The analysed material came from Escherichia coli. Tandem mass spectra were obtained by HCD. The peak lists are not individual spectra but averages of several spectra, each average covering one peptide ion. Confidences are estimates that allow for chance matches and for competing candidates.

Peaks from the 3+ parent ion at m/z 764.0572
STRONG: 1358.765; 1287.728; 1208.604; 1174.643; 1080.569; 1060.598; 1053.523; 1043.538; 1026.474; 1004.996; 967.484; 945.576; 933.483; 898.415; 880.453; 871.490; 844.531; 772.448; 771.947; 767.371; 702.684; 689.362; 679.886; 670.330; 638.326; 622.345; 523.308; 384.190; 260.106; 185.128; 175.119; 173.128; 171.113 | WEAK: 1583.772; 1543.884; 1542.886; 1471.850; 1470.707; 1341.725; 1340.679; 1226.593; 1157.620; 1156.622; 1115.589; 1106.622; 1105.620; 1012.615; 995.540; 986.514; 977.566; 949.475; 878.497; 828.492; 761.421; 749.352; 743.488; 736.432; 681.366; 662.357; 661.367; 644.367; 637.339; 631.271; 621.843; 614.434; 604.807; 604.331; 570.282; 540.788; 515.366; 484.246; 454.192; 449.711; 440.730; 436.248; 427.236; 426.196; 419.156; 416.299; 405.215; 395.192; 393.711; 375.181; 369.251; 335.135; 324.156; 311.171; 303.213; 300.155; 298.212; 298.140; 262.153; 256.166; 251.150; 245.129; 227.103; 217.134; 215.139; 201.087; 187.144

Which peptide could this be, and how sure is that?
#1 ALPPEAQLMMQLSIEN[Deamidated]GYKR (firm)

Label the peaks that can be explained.
175.119 -> y1, 185.128 -> b2, 201.087 -> internal EA, 217.134 -> internal LM-CO, 227.103 -> internal PE, 245.129 -> internal LM, 260.106 -> internal MQ, 262.153 -> y4²⁺, 298.140 -> internal PEA, 303.213 -> y2, 324.156 -> internal PPE, 375.181 -> y6-H2O²⁺, 384.190 -> y6²⁺, 395.192 -> internal PPEA, 426.196 -> internal PEAQ, 440.730 -> y7²⁺, 484.246 -> y8²⁺, 540.788 -> y9²⁺, 638.326 -> y5, 670.330 -> y17³⁺, 689.362 -> b7-H2O, 702.684 -> y18³⁺, 749.352 -> y6-H2O, 767.371 -> y6, 880.453 -> y7, 933.483 -> b9-H2O, 949.475 -> y8-H2O, 967.484 -> y8, 1004.996 -> y17²⁺, 1053.523 -> y18²⁺, 1080.569 -> y9, 1470.707 -> y12